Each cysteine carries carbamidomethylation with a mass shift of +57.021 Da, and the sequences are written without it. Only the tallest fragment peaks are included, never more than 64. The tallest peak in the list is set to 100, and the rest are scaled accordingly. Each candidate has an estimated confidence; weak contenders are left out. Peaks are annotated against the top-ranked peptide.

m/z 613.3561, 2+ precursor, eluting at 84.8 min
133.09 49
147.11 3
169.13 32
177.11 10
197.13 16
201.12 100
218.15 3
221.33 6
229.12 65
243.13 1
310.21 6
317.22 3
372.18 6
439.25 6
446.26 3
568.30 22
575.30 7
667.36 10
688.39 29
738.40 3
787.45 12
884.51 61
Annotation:
* 147.11 = y(1)
* 218.15 = y(2)
* 317.22 = y(3)
* 446.26 = y(4)
* 575.30 = y(5)
* 688.39 = y(6)
* 787.45 = y(7)
* 884.51 = y(8)
* 229.12 = b(2)
* 439.25 = b(4)
* 201.12 = a(2)
* 169.13 = internal PV-28
* 197.13 = internal PV
* 243.13 = internal LE
* 310.21 = internal LPV
* 372.18 = internal LEQ(+0.98)
* 568.30 = internal PVLEQ(+0.98)
* 667.36 = internal PVLEQ(+0.98)V
What it could be:
#1 DLLPVLEQ(+0.98)VAK (0.99)
Modifications: deamidation on Q8
Monoisotopic mass: 1224.6966 Da
Cleavages seen: 9 of 10
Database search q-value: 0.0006
Order not fixed by the main ion series: D1-L2

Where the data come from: Peptides were produced with trypsin as the protease. What were the spectra measured on? Q Exactive.